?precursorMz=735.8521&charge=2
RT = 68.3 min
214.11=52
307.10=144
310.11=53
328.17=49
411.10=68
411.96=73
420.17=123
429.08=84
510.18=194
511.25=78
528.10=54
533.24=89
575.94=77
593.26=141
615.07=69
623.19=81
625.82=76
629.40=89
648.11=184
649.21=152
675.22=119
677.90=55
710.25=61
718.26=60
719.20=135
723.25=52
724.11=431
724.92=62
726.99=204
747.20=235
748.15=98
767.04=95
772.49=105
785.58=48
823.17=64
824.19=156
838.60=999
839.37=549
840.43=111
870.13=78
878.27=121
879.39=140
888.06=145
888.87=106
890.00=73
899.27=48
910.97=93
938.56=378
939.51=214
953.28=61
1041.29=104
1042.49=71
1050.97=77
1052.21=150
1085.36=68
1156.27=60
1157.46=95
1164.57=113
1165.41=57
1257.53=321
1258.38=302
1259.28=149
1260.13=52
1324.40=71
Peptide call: NVTDYMVDIIC[+57.0215]K (prob. 99%)
Modified residues: carbamidomethylation on C11
Elemental formula: C63H103N15O21S2
Calculated monoisotopic mass: 1469.6894 Da
Mass error: +0.1 ppm
Cleavages seen: 9 of 11
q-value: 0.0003
Residues whose order the peaks leave open: N1-V2, T3-D4
Peak assignments:
214.11  b2
307.10  y2
411.96  b4-H2O
420.17  y3
533.24  y4
593.26  b5
629.40  y10++
648.11  y5
724.11  b6
724.92  b6 isotope
726.99  parent-H2O++
747.20  y6
748.15  y6 isotope
823.17  b7
878.27  y7
938.56  b8
939.51  b8 isotope
1041.29  y8
1042.49  y8 isotope
1164.57  b10
1165.41  b10 isotope
1257.53  y10
1258.38  y10 isotope
1324.40  b11

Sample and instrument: Protease: trypsin. Fragmented by CID. Fragments were measured at unit resolution, so match them within 0.5 m/z.